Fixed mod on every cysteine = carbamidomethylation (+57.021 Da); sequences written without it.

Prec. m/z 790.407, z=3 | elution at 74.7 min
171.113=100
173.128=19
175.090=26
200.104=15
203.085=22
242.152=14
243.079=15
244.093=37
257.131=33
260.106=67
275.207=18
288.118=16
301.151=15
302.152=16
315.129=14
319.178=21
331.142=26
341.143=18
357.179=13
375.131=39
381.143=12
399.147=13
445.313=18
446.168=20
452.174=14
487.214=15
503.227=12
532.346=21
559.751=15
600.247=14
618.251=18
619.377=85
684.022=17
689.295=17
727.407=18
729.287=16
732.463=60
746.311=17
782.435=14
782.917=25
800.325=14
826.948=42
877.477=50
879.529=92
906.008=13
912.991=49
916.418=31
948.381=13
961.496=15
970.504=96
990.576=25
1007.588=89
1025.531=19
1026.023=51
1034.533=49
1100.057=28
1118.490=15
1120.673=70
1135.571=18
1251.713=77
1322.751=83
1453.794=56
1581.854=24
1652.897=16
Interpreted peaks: 275.207 y2+; 445.313 y4+; 532.346 y5+; 619.377 y6+; 732.463 y7+; 879.529 y8+; 1007.588 y9+; 1120.673 y10+; 1251.713 y11+; 1322.751 y12+; 1453.794 y13+; 727.407 y13++; 1581.854 y14+; 1652.897 y15+; 826.948 y15++; 877.477 y16++; 912.991 y17++; 970.504 y18++; 1034.533 y19++; 1100.057 y20++; 1135.571 y21++; 171.113 b2+; 302.152 b3+; 916.418 b9+; 1118.490 b11+; 782.917 y14-NH3++; 961.496 y18-H2O++; 1025.531 y19-H2O++; 1026.023 y19-NH3++; 175.090 internal AM-CO; 200.104 internal AQ; 203.085 internal AM; 242.152 internal LQ; 244.093 internal QD; 260.106 internal MQ; 288.118 internal DAT; 301.151 internal TAQ; 315.129 internal QDA; 331.142 internal AMQ; 375.131 internal MQD; 446.168 internal AMQD
Ranking:
1. VAMQDATAQMAMLQFISSGLKK (0.99)
Calculated monoisotopic mass: 2368.1953 Da
From protein: Aconitate hydratase, mitochondrial (PSYICH_LOCUS15597, A0A9P0GMS2)
Residues: 102-123
Species: Psylliodes chrysocephalus
Order not fixed by the main ion series: G19-L20

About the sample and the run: Sample species: Psylliodes chrysocephalus. The sample: material: whole body, adult females (pool of 4). Proteolysis: trypsin. The mass spectrometer used was Q Exactive, with HCD as the fragmentation method.